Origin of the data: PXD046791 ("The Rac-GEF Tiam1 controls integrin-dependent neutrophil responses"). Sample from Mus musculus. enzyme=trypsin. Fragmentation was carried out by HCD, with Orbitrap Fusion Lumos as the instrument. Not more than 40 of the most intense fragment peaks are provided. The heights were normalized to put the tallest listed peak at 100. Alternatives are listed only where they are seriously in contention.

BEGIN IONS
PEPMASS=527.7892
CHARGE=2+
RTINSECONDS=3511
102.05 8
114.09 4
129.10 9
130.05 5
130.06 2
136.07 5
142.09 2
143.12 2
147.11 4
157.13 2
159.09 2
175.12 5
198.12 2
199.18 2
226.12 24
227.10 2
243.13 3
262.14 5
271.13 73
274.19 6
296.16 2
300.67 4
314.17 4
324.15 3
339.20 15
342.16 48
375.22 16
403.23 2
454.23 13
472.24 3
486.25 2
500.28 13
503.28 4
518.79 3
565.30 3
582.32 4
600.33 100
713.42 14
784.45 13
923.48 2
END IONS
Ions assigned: {"102.05": "Imm-E", "114.09": "a1", "129.10": "y1-H2O", "142.09": "b1", "147.11": "y1", "198.12": "int(PQ-CO)", "226.12": "int(PQ)", "243.13": "a2", "262.14": "y2", "271.13": "b2", "300.67": "y5 2+", "314.17": "a3", "324.15": "b3-H2O", "339.20": "int(IPQ)", "342.16": "b3", "375.22": "y3", "454.23": "int(PQID)", "486.25": "y4-NH3", "503.28": "y4", "518.79": "precursor-H2O 2+", "582.32": "y5-H2O", "600.33": "y5", "713.42": "y6", "784.45": "y7"}
Best candidate: [Formyl]-IEAIPQIDK (prob. 75%)
Measured neutral mass: 1053.564 Da